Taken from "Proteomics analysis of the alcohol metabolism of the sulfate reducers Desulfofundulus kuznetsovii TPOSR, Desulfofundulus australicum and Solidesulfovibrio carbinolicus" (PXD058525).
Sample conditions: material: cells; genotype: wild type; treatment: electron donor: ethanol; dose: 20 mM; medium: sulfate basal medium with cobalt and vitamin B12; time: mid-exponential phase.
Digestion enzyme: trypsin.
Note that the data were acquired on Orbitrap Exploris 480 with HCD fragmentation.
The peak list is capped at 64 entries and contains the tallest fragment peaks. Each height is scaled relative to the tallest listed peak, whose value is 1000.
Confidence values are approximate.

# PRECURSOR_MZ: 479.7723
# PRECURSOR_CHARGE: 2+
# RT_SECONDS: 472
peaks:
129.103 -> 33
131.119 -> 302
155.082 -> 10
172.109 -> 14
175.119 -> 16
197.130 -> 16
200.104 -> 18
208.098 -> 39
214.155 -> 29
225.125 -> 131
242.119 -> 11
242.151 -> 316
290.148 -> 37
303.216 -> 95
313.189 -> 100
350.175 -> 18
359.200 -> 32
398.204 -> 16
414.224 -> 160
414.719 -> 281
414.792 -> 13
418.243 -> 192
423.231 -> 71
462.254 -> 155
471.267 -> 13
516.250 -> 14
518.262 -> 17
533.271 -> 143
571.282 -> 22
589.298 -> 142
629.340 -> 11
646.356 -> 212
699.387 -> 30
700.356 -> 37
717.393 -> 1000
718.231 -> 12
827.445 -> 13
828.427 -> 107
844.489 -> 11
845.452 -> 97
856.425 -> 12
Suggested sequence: LQALDDRK
Posterior probability: 99%
Runners-up: -
Modified residues: none
Precursor mass error: +5.9 ppm
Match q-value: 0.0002
Neutral mass: 957.530 Da
Matched peaks:
mz,ion
717.39,y6+
242.15,b2+
414.72,y7-NH3++
646.36,y5+
418.24,y3+
414.22,y7-H2O++
533.27,y4+
225.13,b2-NH3+
828.43,y7-NH3+
313.19,b3+
845.45,y7+
303.22,y2+
423.23,y7++
129.10,y1-H2O+
359.20,y6++
699.39,y6-H2O+
214.16,a2+
200.10,QA internal
398.20,b7-NH3++
172.11,QA-CO internal
827.45,y7-H2O+